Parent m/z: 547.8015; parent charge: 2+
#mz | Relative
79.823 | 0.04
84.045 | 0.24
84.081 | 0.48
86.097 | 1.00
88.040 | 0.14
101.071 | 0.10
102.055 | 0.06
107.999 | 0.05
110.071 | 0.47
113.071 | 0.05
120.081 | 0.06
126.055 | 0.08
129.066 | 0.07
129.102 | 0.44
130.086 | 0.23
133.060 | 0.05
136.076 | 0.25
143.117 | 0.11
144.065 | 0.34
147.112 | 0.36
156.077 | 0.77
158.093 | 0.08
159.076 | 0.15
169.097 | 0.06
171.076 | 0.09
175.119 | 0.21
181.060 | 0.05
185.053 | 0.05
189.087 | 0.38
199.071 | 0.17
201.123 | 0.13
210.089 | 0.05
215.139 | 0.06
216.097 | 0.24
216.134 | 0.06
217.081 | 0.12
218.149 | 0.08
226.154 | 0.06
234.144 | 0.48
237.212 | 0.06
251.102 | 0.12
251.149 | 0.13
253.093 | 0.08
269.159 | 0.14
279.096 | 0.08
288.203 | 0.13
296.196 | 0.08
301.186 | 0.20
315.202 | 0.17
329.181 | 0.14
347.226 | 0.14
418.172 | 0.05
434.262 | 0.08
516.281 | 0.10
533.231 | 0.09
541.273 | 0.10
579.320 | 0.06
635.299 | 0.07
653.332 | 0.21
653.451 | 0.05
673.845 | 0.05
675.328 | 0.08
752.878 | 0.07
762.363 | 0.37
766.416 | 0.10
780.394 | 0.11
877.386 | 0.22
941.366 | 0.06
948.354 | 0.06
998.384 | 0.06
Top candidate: TGGILHSNPAK
Match confidence: confident
PTMs: none | Mass error: +0.4 ppm | Bond coverage: 8 of 10 | From protein: Dystonin (Dst, A0A8I5ZQD4) | Protein positions: 1998-2008 | Taxon: Rattus norvegicus | Neutral mass: 1093.588 Da | Residues the ladder does not order: T1-G2, S7-N8
Peak identities: 86.097 imm. L/I, 84.081 imm. K-NH3, 110.071 imm. H, 129.102 y1-H2O, 147.112 y1, 216.097 b3, 130.086 y1-NH3, 653.332 y6, 301.186 a4, 315.202 y3, 159.076 b2, 329.181 b4, 201.123 y2-NH3, 780.394 b8, 516.281 y5, 766.416 y7, 218.149 y2, 579.320 b6

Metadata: Material from Rattus norvegicus was analysed. Sample conditions: material: bone marrow mesenchymal stem cells (lysate); pull-down: IgG control; extract: immunoprecipitate. The proteins underwent trypsin digestion. The mass spectrometer was Q Exactive. The peak lists were processed by MaxQuant, which moves fragments of known charge to their 1+ m/z.